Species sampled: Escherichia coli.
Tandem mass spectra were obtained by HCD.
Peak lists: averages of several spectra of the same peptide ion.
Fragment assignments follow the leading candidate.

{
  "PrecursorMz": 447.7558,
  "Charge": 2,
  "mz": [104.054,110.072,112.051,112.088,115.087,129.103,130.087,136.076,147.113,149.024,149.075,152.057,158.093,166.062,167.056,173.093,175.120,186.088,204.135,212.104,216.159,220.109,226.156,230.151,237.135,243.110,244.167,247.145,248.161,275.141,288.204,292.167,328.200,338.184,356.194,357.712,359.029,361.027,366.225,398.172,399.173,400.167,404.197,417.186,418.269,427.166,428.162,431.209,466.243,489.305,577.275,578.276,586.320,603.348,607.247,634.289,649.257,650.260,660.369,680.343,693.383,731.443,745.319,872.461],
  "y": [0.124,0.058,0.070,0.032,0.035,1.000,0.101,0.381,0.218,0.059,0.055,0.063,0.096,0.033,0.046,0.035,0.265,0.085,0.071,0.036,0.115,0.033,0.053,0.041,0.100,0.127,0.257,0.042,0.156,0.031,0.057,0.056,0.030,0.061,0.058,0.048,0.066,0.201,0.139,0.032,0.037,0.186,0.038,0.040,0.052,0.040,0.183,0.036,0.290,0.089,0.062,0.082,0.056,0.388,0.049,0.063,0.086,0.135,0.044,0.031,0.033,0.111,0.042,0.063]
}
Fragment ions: 129.103 y1-H2O, 130.087 y1-NH3, 136.076 Y immonium, 147.113 y1, 230.151 y2-H2O, 243.110 int. NAG, 248.161 y2, 275.141 b2-NH3, 292.167 b2, 356.194 int. NAGI, 357.712 y7-NH3 2+, 366.225 y7 2+, 418.269 y4, 489.305 y5, 586.320 y6-NH3, 603.348 y6, 731.443 y7
Assignment: YKNAGITK (99%)
Theoretical neutral mass: 893.4971 Da
Intensity explained: 45%
Cleavages seen: 6 of 7
Species: Escherichia coli
Residues the ladder does not order: G5-I6